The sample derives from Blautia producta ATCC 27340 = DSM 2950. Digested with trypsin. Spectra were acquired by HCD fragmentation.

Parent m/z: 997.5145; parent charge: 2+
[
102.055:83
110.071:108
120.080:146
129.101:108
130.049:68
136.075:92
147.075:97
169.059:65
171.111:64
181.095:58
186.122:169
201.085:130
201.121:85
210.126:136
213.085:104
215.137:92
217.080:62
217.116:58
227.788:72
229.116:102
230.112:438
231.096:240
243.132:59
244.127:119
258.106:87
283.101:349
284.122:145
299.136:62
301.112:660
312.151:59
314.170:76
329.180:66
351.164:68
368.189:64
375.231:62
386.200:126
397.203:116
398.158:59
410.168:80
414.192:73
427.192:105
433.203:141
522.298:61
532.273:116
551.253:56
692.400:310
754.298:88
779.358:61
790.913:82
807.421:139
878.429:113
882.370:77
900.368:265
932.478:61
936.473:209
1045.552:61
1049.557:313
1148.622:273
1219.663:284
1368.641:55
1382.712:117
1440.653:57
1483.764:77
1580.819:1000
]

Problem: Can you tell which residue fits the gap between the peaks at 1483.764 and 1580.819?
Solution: The observed gap, 97.055, agrees with the residue mass of proline (P), 97.053.

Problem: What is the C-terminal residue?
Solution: Arginine, written R.

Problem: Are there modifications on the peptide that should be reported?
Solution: No, nothing to report.

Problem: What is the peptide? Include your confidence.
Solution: EGNIPTYAVLEDGLFSIR
Posterior probability: 99%

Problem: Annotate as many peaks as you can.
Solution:
  375.231 y3
  522.298 y4
  692.400 y6
  807.421 y7
  936.473 y8
  1049.557 y9
  1148.622 y10
  1219.663 y11
  1382.712 y12
  1483.764 y13
  1580.819 y14
  790.913 y14++
  301.112 b3
  414.192 b4
  169.059 b2-H2O
  283.101 b3-H2O
  102.055 a1
  386.200 a4
  171.111 int. AV
  201.121 int. SI
  215.137 int. LE-CO
  243.132 int. LE
  433.203 int. PTYA
  532.273 int. PTYAV
  120.080 imm(F)
  136.075 imm(Y)

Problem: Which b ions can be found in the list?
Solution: b3 and b4.

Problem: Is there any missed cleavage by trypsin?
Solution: Zero missed sites.